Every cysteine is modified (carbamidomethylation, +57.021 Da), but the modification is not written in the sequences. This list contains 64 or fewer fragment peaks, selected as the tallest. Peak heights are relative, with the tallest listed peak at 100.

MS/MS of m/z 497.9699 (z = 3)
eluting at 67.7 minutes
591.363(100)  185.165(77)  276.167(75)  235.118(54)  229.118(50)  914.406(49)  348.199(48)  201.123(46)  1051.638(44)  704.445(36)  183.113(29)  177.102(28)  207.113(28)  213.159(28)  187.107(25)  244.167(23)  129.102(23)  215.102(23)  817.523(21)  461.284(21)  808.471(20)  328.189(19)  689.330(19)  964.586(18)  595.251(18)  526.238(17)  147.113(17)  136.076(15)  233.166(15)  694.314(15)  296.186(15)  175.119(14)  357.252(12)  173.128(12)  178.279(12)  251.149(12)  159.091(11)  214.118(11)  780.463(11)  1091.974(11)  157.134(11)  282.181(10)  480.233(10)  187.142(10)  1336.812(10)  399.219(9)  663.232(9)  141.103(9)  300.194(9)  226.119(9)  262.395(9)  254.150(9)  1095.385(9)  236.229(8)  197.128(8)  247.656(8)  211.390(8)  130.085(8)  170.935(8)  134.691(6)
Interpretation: LDVISFILPHLPK
Conf.: 99%
Modifications: none | Monoisotopic mass: 1490.8861 Da | Bond coverage: 11 of 12 | Order taken from the database: L1-D2
Fragment matches:
- y1-H2O, 129.102
- y1-NH3, 130.085
- y1, 147.113
- a2, 201.123
- b2, 229.118
- y2, 244.167
- y4++, 247.656
- y5++, 296.186
- a3, 300.194
- b3, 328.189
- y3, 357.252
- internal ILPH, 461.284
- y5, 591.363
- y6, 704.445
- y7, 817.523
- y8, 964.586
- y9, 1051.638

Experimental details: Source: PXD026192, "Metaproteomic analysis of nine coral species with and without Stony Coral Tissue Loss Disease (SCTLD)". Sample details: organism: Meandrina meandrites; material: coral nubbin (tissue with skeleton). Protease: trypsin. Analysis was carried out on Orbitrap Fusion Lumos.